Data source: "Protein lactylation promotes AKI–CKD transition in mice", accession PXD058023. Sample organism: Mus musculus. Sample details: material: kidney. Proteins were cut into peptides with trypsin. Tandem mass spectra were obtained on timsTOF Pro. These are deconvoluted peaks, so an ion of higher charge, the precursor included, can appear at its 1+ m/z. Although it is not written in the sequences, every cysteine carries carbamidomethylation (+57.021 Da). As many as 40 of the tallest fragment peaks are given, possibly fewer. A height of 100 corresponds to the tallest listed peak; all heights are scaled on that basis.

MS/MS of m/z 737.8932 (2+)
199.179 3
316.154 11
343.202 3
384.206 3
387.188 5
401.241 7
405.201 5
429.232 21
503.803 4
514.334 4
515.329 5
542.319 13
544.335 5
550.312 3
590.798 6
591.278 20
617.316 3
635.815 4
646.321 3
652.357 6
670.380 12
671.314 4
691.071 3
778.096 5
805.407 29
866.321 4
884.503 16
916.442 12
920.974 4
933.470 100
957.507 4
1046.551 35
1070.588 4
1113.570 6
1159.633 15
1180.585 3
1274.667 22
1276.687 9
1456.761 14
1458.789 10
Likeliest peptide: SIDLIQK[hydroxyisobutyryl]WEEK - 90%
Formula: C67H107N15O22
Calculated mass: 1473.7715 Da
Precursor error: +0.2 ppm
Share of listed intensity explained: 75%
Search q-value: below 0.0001
Measured neutral mass: 1473.772 Da
Order taken from the database: S1-I2, E9-K11
Labelled peaks: y(6) (933.470), y(7) (1046.551), y(5) (805.407), y(9) (1274.667), b(4) (429.232), y(4) (591.278), b(7) (884.503), y(8) (1159.633), b(5) (542.319), b(6) (670.380), y(6)-17 (916.442), b(3) (316.154), a(4) (401.241), b(6)-18 (652.357), y(3) (405.201), y(3)-18 (387.188), b(8) (1070.588)